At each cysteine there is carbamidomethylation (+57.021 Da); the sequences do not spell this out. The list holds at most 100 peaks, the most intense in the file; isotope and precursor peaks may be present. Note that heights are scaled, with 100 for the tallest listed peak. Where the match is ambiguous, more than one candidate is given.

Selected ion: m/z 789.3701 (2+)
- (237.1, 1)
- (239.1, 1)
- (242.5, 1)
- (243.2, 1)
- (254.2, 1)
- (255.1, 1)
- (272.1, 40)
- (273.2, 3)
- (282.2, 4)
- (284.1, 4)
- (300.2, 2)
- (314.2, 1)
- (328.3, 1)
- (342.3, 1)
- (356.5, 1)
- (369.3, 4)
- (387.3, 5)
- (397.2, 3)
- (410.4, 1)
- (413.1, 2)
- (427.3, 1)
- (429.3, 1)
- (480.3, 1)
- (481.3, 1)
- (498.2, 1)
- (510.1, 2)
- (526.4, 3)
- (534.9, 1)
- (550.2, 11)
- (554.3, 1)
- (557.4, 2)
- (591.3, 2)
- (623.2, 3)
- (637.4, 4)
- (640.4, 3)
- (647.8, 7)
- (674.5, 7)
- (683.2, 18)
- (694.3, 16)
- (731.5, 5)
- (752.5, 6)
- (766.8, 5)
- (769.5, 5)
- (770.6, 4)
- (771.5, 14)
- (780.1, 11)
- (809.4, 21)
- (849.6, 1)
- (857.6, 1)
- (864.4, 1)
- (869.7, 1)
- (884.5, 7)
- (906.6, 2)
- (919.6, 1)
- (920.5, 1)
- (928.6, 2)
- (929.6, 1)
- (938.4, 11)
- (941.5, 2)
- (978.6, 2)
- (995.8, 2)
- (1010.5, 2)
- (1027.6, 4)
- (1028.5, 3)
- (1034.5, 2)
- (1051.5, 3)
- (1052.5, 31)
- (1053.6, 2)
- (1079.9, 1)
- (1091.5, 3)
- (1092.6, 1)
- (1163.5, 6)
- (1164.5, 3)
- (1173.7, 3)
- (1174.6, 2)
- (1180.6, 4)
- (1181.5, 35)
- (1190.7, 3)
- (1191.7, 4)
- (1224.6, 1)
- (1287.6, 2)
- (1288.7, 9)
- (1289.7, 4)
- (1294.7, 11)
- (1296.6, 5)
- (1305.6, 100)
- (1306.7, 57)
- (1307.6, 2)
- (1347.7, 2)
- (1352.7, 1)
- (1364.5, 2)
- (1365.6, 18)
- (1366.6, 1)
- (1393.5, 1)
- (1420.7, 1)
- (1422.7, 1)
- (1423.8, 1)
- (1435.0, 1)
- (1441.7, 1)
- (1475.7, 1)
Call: LVAIENEDGSYSDR(+10)
ID confidence: 0.98
Molecular formula: C59[13C]6H102N14[15N]4O27 | Theoretical neutral mass: 1576.7244 Da | Mass error: +0.8 ppm | Matched intensity: 42% | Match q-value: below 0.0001 | Source protein: Nicotinate phosphoribosyltransferase (nadC, A0A0H3K9A0) | Stretches of unproven order: L1-V2, S12-R14
Matched peaks: 282.2 -> y2-H2O+; 284.1 -> b3+; 387.3 -> y3+; 397.2 -> b4+; 526.4 -> b5+; 550.2 -> y4+; 591.3 -> y10++; 623.2 -> b6-NH3+; 637.4 -> y5+; 640.4 -> b6+; 647.8 -> y11++; 683.2 -> y12++; 694.3 -> y6+; 752.5 -> b7-NH3+; 769.5 -> b7+; 809.4 -> y7+; 884.5 -> b8+; 938.4 -> y8+; 1010.5 -> b10-H2O+; 1028.5 -> b10+; 1034.5 -> y9-H2O+; 1052.5 -> y9+; 1053.6 -> y9+ isotope; 1163.5 -> y10-H2O+; 1173.7 -> b11-H2O+; 1181.5 -> y10+; 1191.7 -> b11+; 1294.7 -> y11+; 1347.7 -> y12-H2O+; 1365.6 -> y12+; 1366.6 -> y12+ isotope

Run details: The sample was taken from Staphylococcus aureus subsp. aureus str. Newman. Conditions of this sample: strain: Newman; material: cells; medium: chemically defined medium without methionine; treatment: methionine addition after methionine deprivation; dose: 10 mM methionine. Proteins were digested with trypsin. Fragment tolerance: 0.5 m/z.